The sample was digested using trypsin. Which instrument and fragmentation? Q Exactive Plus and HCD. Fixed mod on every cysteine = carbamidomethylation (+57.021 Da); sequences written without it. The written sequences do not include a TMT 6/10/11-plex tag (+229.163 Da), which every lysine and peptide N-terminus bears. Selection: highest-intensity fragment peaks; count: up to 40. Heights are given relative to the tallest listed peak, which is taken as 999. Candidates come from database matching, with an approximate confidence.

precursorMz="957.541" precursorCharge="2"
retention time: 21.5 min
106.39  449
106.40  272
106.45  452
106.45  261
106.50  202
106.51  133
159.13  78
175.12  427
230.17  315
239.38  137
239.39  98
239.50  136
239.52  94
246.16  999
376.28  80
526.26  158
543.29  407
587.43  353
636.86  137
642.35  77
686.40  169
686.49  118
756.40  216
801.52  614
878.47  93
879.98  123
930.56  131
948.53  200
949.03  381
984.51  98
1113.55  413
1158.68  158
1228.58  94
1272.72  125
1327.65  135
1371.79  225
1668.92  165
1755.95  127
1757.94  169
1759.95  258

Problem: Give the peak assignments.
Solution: 175.12 (y(1)+ +R); 246.16 (y(2)+ +A); 543.29 (y(5)+ +PAE); 642.35 (y(6)+ +V); 756.40 (y(7)+ +N); 984.51 (y(9)+ +VE); 1113.55 (y(10)+ +E); 1228.58 (y(11)+ +D); 1327.65 (y(12)+ +V); 587.43 (b(1)+ +K); 686.49 (b(2)+ +V); 801.52 (b(3)+ +D); 930.56 (b(4)+ +E); 1158.68 (b(6)+ +VE); 1272.72 (b(7)+ +N); 636.86 (b(7)++); 1371.79 (b(8)+ +V); 686.40 (b(8)++); 1668.92 (b(11)+ +PAE); 526.26 (y(5)-NH3+); 948.53 (precursor-H2O++); 949.03 (precursor-NH3++); 230.17 (whole tag)

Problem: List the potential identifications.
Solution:
- KVDEVENVPAEAR, confident, 99%

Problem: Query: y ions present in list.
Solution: y1, y2, y5, y6, y7, y9, y10, y11 and y12.

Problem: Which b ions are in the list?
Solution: b1, b2, b3, b4, b6, b7, b8 and b11.

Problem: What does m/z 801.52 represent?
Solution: For m/z 801.52, the assignment is b(3)+: the first 3 residues (KVD), charge 1+.

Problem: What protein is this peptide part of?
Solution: LTXXQ motif family protein (E8L03_12880, A0ABX6NJ67), residues 69 to 81; the same sequence is also encoded elsewhere (other genes: 1).